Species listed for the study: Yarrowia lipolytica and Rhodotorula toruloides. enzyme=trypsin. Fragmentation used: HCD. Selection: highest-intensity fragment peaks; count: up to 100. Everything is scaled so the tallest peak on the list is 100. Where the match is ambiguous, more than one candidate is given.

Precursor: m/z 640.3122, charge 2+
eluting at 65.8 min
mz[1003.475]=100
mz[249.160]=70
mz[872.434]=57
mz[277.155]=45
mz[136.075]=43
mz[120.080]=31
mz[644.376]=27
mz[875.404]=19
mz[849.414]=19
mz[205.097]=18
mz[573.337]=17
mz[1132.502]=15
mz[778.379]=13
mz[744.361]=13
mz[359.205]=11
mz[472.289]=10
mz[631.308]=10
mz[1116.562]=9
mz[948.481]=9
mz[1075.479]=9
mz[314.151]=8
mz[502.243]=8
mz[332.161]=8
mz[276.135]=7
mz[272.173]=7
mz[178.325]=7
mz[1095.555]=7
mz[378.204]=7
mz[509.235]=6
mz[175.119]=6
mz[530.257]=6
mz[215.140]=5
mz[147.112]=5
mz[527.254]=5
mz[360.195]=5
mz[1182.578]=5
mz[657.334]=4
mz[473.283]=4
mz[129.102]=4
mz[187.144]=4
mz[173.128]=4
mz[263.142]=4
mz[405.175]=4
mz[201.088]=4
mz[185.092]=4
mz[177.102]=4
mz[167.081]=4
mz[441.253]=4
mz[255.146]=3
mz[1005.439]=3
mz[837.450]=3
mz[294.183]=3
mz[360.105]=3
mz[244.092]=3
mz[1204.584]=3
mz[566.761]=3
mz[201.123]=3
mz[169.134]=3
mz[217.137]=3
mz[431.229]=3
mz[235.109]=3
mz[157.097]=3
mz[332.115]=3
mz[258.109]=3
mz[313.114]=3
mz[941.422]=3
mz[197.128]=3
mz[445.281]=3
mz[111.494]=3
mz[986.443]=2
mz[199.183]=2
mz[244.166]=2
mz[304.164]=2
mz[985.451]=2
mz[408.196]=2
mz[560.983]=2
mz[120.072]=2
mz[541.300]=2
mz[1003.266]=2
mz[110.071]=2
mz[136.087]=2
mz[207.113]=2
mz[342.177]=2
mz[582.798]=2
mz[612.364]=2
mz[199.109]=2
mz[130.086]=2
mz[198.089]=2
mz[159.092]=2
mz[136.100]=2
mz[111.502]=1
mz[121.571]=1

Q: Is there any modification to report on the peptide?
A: Yes: N-ethylmaleimide on C4.

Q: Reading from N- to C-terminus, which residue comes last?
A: Arginine (R).

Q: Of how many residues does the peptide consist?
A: 10 residues.

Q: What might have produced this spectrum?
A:
1. YLMC(+125.05)ATLSPR, probability 99%

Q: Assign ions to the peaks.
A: 136.075: imm(Y); 157.097: int SP-CO; 167.081: int SP-H2O; 173.128: int LS-CO; 175.119: y1; 185.092: int SP; 187.144: int TL-CO; 197.128: int TL-H2O; 201.123: int LS; 215.140: int TL; 249.160: a2; 255.146: y2-NH3; 272.173: y2; 277.155: b2; 342.177: y3-NH3; 359.205: y3; 360.105: int MC(+125.05); 408.196: b3; 472.289: y4; 502.243: y8^2+; 573.337: y5; 631.308: precursor-H2O^2+; 644.376: y6; 872.434: y7; 986.443: y8-NH3; 1003.475: y8; 1116.562: y9

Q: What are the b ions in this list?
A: b2 and b3.

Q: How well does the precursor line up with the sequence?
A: theoretical_mz=640.3123; error=-0.2 ppm.

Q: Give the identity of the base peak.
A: The m/z 1003.475 peak is y8, meaning the last 8 residues (MCATLSPR), charge 1+.